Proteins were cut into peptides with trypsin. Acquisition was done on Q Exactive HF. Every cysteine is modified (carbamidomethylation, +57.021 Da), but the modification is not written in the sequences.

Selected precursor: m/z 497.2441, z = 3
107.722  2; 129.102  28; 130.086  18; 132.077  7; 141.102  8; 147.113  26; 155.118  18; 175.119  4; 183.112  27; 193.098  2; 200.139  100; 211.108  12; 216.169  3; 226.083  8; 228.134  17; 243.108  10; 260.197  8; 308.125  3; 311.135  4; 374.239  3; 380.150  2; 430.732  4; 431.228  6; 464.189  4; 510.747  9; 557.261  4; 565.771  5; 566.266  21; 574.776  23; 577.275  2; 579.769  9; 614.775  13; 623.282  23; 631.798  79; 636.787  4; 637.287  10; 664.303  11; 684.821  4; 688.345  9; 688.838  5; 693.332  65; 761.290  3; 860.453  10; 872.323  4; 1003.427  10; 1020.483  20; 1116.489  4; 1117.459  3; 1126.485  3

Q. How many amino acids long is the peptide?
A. Residue count: 12.

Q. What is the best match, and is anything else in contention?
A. NLNQCSNRENIK
Probability correct: 99%

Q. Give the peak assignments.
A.
m/z 129.10: y1-H2O
m/z 130.09: y1-NH3
m/z 147.11: y1
m/z 200.14: a2
m/z 211.11: b2-NH3
m/z 228.13: b2
m/z 243.11: int. NQ
m/z 260.20: y2
m/z 374.24: y3
m/z 430.73: y7++
m/z 510.75: y8++
m/z 565.77: y9-H2O++
m/z 566.27: y9-NH3++
m/z 574.78: y9++
m/z 623.28: y10-NH3++
m/z 631.80: y10++
m/z 688.35: y11++
m/z 860.45: y7
m/z 1020.48: y8
m/z 1116.49: b9

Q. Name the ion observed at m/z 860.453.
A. Identity of m/z 860.453: y7 - the last 7 residues (SNRENIK), charge 1+.

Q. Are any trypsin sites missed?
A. 1, namely after R8.